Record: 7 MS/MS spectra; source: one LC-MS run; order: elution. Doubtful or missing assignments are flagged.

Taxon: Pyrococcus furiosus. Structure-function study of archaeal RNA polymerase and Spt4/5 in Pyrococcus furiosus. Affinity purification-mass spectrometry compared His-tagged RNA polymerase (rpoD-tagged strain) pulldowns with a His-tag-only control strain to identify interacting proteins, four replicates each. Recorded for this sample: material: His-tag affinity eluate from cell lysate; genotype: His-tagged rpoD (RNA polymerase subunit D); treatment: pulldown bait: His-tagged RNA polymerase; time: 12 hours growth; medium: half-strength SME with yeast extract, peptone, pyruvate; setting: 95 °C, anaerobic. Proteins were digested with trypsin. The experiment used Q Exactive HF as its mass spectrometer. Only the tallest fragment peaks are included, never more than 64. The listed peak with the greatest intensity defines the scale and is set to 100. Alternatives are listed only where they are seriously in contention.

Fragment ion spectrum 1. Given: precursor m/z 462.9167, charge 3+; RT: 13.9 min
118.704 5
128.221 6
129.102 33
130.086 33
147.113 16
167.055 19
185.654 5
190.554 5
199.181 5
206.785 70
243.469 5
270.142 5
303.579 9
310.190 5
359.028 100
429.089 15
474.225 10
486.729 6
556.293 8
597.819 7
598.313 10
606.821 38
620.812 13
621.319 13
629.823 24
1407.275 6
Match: none found
Precursor neutral mass: 1385.728 Da

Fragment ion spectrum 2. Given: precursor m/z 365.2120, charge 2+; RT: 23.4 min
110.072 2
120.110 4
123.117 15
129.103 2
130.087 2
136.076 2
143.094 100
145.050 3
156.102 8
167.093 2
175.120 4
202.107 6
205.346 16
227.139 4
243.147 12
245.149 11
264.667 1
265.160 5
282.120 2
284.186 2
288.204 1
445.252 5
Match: unknown
Precursor neutral mass: 728.409 Da

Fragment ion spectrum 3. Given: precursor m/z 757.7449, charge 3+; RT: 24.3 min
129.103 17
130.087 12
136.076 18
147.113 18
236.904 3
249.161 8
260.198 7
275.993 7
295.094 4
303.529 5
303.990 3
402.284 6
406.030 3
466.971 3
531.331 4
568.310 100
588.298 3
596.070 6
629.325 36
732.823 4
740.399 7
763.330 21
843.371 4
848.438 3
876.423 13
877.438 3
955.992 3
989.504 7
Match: unknown
Precursor neutral mass: 2270.213 Da

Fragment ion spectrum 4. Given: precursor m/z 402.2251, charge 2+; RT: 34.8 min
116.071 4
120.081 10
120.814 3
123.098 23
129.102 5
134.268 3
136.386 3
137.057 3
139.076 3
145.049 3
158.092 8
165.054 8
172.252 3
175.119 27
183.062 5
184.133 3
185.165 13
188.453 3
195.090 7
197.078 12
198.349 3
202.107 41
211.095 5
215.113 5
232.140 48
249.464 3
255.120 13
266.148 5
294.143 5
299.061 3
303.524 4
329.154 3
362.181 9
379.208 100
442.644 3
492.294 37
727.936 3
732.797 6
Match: no reliable match
Precursor neutral mass: 802.436 Da

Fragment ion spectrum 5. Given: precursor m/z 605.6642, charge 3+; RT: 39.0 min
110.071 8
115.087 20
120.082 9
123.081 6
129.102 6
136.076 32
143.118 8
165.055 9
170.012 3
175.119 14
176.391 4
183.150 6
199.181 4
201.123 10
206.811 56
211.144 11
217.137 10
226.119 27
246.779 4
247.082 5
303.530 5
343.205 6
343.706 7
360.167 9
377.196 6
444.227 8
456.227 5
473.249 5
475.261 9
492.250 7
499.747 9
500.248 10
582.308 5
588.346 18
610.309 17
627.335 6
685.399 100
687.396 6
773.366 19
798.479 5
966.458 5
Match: no confident match
Precursor neutral mass: 1813.971 Da

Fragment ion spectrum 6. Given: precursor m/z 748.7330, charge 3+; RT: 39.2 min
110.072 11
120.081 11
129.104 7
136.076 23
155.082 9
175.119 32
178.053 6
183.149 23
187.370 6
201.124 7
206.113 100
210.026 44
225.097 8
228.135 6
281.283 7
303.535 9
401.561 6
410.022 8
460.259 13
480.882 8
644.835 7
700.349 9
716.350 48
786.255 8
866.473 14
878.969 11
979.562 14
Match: unknown
Precursor neutral mass: 2243.177 Da

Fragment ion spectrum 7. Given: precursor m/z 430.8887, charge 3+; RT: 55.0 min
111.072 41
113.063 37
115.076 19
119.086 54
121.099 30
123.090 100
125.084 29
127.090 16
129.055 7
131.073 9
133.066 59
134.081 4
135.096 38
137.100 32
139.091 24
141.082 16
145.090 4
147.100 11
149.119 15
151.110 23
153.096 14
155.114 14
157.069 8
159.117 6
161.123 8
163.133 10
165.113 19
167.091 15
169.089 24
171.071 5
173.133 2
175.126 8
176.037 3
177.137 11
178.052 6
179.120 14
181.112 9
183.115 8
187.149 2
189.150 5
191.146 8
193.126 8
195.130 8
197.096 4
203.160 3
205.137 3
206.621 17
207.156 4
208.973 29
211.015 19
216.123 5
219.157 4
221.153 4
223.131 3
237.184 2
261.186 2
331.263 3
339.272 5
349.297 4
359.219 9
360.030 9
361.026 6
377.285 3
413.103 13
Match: none found
Precursor neutral mass: 1289.644 Da